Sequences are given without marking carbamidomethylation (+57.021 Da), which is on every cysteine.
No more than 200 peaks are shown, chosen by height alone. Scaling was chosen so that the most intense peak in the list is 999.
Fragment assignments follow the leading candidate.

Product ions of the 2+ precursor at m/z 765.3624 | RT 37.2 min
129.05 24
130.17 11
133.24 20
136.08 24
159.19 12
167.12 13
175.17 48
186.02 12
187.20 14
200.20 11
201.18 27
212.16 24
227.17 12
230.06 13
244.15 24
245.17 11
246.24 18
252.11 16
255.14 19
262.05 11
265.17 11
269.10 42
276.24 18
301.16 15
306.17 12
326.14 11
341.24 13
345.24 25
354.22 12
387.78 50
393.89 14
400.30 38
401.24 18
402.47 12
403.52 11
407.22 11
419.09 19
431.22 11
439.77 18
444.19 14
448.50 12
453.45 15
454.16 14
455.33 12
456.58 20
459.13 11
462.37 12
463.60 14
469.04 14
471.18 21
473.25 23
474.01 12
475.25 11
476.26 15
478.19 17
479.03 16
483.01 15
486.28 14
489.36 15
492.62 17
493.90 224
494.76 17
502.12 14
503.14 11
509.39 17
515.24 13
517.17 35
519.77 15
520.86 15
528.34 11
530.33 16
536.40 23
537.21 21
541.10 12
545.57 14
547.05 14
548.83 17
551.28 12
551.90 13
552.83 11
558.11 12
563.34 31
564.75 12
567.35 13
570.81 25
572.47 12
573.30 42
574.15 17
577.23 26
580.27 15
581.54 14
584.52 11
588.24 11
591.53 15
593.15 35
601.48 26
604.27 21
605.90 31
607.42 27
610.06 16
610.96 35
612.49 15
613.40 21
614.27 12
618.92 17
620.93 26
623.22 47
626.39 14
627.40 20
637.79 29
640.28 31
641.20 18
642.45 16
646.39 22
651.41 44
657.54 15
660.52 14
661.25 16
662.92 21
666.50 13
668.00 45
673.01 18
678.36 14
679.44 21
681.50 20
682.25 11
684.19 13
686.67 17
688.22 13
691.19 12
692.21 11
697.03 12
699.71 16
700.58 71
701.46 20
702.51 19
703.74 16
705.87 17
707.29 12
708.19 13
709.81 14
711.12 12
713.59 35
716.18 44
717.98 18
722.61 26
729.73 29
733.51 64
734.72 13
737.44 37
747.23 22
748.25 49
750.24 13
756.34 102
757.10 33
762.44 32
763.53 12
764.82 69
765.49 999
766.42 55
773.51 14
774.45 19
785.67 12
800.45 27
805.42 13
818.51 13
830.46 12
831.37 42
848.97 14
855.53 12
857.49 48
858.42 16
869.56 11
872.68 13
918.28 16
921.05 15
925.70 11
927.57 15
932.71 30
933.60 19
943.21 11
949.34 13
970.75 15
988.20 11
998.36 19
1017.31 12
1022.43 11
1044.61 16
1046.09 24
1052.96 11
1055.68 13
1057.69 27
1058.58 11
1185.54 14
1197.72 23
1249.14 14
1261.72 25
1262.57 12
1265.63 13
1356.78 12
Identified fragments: 175.17 y1+, 262.05 y2+, 517.17 y5+, 800.45 y8+, 857.49 y9+, 1057.69 y11+, 1261.72 y13+, 269.10 b2+, 326.14 b3+, 473.25 b4+, 1197.72 b12+, 244.15 y2-H2O+, 756.34 parent-H2O++, 858.42 y9+ iso1, 1058.58 y11+ iso1, 1262.57 y13+ iso1
Possible peptides:
1. MHGM(+15.99)SLGPADLAASR (prob. 99%)
Formula: C62H104N20O21S2
Share of listed intensity explained: 9%
Cleavages seen: 9 of 14
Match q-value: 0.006

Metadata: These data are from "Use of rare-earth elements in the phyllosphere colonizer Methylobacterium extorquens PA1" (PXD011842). Source species: Methylorubrum extorquens PA1. Cells lysed in 8 M urea by sonication, reduced with TCEP, alkylated with iodoacetamide, trypsin-digested, C18-desalted; nanoLC on a 50 cm EASY-Spray C18 column, Orbitrap Fusion DDA top-speed with HCD and ion-trap MS2. Experimental condition: strain: PA1; material: bacterial cells. The proteins underwent trypsin digestion. Instrument: Orbitrap Fusion; fragmentation: HCD. Fragment tolerance: 0.5 m/z.